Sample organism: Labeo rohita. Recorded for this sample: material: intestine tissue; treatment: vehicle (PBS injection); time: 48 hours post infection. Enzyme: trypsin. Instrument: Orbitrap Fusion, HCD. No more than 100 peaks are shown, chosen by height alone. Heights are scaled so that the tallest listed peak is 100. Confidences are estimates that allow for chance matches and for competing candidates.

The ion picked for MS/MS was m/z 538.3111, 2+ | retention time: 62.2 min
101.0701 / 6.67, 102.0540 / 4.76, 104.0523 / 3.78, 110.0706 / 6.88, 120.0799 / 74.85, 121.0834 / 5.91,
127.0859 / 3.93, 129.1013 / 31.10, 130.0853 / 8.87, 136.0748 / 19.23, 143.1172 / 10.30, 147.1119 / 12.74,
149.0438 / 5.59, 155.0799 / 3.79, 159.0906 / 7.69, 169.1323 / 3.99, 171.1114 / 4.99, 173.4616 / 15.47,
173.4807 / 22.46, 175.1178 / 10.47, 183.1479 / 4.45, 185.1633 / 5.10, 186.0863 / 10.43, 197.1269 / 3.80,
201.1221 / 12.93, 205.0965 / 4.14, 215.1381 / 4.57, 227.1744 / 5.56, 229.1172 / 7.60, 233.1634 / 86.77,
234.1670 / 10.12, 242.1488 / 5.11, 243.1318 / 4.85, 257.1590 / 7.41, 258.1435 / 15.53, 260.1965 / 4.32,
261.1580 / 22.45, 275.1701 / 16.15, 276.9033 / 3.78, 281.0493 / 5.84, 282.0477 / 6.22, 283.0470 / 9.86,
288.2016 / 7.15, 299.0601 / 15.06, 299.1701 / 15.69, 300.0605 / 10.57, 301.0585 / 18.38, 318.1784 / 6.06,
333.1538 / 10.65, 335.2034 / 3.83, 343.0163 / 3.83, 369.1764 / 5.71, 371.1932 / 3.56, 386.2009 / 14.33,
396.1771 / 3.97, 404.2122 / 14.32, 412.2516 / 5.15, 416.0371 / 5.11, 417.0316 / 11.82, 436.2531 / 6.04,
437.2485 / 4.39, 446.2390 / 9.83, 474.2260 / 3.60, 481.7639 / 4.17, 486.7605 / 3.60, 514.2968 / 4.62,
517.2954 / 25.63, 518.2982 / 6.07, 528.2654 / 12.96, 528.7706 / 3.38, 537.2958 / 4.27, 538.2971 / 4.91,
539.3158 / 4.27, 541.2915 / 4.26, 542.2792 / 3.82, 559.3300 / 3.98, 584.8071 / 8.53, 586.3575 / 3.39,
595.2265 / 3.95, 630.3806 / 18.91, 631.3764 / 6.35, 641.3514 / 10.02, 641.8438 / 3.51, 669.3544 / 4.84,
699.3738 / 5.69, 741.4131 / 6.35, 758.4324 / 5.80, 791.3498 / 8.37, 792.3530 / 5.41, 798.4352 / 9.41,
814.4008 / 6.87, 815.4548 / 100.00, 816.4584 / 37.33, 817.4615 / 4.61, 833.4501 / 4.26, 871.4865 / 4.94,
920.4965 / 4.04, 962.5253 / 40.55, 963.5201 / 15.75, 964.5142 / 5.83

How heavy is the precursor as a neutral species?
Multiplying (m/z − 1.00728) by 2 gives a neutral mass of 1074.608 Da.

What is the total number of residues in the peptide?
Residues: 9.

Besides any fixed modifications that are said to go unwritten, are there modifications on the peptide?
No modifications to list.

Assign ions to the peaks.
- 101.0701: Imm-Q
- 102.0540: Imm-E
- 120.0799: Imm-F
- 121.0834: Imm-F isotope
- 129.1013: y(1)-H2O
- 130.0853: y(1)-NH3
- 147.1119: y(1)
- 186.0863: internal-GQ
- 205.0965: internal-FG
- 215.1381: internal-LE-CO
- 227.1744: internal-IL
- 233.1634: a(2)
- 234.1670: a(2) isotope
- 242.1488: internal-QI
- 243.1318: internal-LE
- 257.1590: y(2)-H2O
- 258.1435: y(2)-NH3
- 261.1580: b(2)
- 275.1701: y(2)
- 299.1701: internal-GQI
- 318.1784: b(3)
- 333.1538: internal-FGQ
- 371.1932: internal-LEQ
- 386.2009: y(3)-H2O
- 404.2122: y(3)
- 412.2516: internal-GQIL
- 446.2390: b(4)
- 481.7639: y(8)^2
- 517.2954: y(4)
- 518.2982: y(4) isotope
- 559.3300: b(5)
- 630.3806: y(5)
- 741.4131: y(6)-NH3
- 758.4324: y(6)
- 798.4352: y(7)-NH3
- 815.4548: y(7)
- 816.4584: y(7) isotope
- 817.4615: y(7) 2nd isotope
- 962.5253: y(8)
- 963.5201: y(8) isotope

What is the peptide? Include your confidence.
LFGQILEQK - 0.99

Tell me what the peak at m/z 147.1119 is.
The ion observed at m/z 147.1119 is y(1). It represents the last residue (K), charge 1+.